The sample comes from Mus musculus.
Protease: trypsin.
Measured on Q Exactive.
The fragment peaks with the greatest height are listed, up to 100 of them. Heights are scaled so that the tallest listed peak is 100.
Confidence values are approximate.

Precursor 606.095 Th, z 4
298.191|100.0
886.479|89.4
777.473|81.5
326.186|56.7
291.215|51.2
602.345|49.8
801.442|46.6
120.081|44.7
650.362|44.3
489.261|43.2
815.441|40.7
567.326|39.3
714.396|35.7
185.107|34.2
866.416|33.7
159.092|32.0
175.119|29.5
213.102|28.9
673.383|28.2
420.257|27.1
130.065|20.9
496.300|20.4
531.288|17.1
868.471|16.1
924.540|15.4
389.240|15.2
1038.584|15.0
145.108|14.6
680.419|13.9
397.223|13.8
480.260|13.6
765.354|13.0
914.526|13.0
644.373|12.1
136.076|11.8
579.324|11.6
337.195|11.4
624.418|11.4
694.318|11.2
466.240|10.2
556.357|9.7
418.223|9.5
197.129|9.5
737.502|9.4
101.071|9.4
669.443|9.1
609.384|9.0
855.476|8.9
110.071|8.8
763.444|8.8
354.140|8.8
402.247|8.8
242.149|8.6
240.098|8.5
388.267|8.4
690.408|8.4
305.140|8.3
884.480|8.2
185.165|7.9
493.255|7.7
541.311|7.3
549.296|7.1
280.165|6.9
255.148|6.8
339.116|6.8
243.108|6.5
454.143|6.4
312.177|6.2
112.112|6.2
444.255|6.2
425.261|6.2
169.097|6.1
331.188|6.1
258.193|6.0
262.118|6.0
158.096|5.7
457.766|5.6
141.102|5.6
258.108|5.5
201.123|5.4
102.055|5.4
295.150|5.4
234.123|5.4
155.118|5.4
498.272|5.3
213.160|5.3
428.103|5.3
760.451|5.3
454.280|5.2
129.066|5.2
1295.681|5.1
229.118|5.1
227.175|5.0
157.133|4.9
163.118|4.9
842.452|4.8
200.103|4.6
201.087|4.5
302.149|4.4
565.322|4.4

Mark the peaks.
- imm. Q, 101.071
- imm. E, 102.055
- imm. H, 110.071
- imm. F, 120.081
- intact tag, 145.108
- y1+, 175.119
- y2-NH3+, 295.150
- b1+, 305.140
- y2+, 312.177
- y7++, 389.240
- b2+, 418.223
- y3+, 425.261
- b3+, 489.261
- y4+, 496.300
- b4+, 602.345
- y5+, 609.384
- b5+, 673.383
- y6+, 680.419
- y7-NH3+, 760.451
- y7+, 777.473
- b6+, 801.442
- b7+, 914.526
- y8+, 924.540
- y9+, 1038.584
- y11+, 1295.681

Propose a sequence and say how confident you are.
[iTRAQ4plex]-C[Carbamidomethyl]IALAQLLVEQNFPAIAIHR (0.99)

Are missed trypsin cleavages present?
None.

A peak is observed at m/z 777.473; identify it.
The ion y7+ gives the peak at m/z 777.473; it corresponds to the last 7 residues (PAIAIHR), charge 1+.

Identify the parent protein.
Spliceosome RNA helicase Ddx39b (Ddx39b, Q9Z1N5), residues 300 to 319.